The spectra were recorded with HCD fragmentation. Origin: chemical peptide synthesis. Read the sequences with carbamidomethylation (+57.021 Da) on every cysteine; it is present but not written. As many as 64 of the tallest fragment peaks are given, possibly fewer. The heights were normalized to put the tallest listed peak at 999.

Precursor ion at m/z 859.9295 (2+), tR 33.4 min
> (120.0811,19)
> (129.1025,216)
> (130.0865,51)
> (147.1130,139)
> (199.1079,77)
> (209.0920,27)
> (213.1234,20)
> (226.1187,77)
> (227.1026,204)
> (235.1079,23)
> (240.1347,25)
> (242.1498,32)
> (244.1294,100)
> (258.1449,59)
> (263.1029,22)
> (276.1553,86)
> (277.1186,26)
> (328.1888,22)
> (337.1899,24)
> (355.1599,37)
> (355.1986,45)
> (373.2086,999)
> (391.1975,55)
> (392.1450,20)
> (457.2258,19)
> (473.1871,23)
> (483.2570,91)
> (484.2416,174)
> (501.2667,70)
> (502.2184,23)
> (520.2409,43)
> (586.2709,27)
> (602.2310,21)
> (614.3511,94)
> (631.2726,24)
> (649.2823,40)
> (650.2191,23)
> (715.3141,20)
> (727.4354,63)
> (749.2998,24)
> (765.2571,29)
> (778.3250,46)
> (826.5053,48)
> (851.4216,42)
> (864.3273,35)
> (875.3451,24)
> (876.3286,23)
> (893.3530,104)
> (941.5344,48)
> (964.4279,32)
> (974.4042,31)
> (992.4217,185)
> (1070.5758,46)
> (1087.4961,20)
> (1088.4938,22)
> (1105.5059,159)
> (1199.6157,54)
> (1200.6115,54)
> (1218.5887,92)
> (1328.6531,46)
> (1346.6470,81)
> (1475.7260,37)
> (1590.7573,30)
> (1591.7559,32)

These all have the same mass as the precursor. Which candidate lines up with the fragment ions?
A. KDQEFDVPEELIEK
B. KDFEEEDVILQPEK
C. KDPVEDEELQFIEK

Answer: B (KDFEEEDVILQPEK). Series b and y, matched ions: 6 for A, 23 for B and 5 for C.

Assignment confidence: near certain, 99%
Explained peaks: {"373.2086": "y3", "129.1025": "y1-H2O", "227.1026": "b2-NH3", "992.4217": "b8", "484.2416": "y4-NH3", "1105.5059": "b9", "147.1130": "y1", "893.3530": "b7", "244.1294": "b2", "614.3511": "y5", "1218.5887": "b10", "483.2570": "y4-H2O", "276.1553": "y2", "1346.6470": "b11", "226.1187": "b2-H2O", "501.2667": "y4", "727.4354": "y6", "258.1449": "y2-H2O", "391.1975": "b3", "1200.6115": "y10 iso1", "1199.6157": "y10", "130.0865": "y1-NH3", "826.5053": "y7", "941.5344": "y8", "778.3250": "b6", "1328.6531": "y11", "1070.5758": "y9", "355.1986": "y3-H2O", "520.2409": "b4", "851.4216": "p-NH3++", "649.2823": "b5", "355.1599": "internal QPE", "1475.7260": "y12", "242.1498": "internal LQ", "1591.7559": "y13 iso1", "964.4279": "a8", "974.4042": "b8-H2O", "1590.7573": "y13", "277.1186": "internal FE", "875.3451": "b7-H2O", "631.2726": "b5-H2O", "876.3286": "b7-NH3", "235.1079": "internal DF-CO", "473.1871": "internal EEDV", "1088.4938": "b9-H2O iso1", "263.1029": "internal DF", "328.1888": "internal DVI", "392.1450": "internal DFE", "1087.4961": "b9-H2O", "120.0811": "imm F"}